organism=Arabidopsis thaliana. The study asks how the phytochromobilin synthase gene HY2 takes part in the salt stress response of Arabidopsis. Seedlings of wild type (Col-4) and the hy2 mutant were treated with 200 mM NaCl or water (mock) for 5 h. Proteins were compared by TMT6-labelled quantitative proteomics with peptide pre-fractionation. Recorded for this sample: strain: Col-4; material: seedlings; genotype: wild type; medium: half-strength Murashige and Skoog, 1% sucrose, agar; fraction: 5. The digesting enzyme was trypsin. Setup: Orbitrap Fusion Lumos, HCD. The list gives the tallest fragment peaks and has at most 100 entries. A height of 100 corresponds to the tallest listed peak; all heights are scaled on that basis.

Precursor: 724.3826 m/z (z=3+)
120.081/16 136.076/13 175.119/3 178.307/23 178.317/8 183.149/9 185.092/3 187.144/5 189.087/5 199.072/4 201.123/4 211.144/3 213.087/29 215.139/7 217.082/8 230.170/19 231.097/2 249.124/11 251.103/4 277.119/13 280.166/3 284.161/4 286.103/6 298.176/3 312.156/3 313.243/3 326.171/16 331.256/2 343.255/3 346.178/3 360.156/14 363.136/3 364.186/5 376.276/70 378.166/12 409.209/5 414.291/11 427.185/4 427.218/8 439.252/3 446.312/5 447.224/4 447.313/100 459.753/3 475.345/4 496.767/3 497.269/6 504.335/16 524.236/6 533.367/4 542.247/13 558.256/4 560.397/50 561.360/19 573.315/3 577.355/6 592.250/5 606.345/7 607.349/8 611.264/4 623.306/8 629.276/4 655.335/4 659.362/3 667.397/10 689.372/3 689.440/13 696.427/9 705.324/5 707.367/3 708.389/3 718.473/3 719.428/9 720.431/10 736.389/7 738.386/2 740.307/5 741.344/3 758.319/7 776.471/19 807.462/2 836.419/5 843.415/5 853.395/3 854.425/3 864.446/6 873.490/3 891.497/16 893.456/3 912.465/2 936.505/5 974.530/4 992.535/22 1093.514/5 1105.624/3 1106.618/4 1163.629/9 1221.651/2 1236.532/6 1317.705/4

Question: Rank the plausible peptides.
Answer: {"FETLSYLPDLTDSELAK[TMT6plex]": "near certain, 99%"}

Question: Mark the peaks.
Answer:
- imm F, 120.081
- imm Y, 136.076
- LP-CO internal, 183.149
- PD-CO internal, 185.092
- TL-CO internal, 187.144
- TD-CO internal, 189.087
- TD-H2O internal, 199.072
- LS internal, 201.123
- LP internal, 211.144
- PD internal, 213.087
- TL internal, 215.139
- TD internal, 217.082
- tag ion, 230.170
- ET internal, 231.097
- a2, 249.124
- SY internal, 251.103
- b2, 277.119
- LPD internal, 326.171
- LSY-H2O internal, 346.178
- b3-H2O, 360.156
- LSY internal, 364.186
- y1, 376.276
- b3, 378.166
- PDLT internal, 427.218
- LPDL internal, 439.252
- y2, 447.313
- PDLTD internal, 542.247
- y3, 560.397
- PDLTDS internal, 629.276
- y10^2, 659.362
- y4, 689.440
- b6, 741.344
- y5, 776.471
- b7-H2O, 836.419
- b7, 854.425
- y6-H2O, 873.490
- y6, 891.497
- y7-H2O, 974.530
- y8, 1105.624
- y8 isotope, 1106.618
- y10, 1317.705

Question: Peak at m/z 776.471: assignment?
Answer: The annotation at m/z 776.471 is y5, which stands for the last 5 residues (SELAK), charge 1+.

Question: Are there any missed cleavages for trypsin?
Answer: No.

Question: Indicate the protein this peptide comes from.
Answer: Ribulose bisphosphate carboxylase small subunit 1A, chloroplastic (RBCS-1A, P10795), residues 67 to 83; number of other genes with the same peptide: 1.

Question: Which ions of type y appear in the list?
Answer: y1, y2, y3, y4, y5, y6, y8 and y10.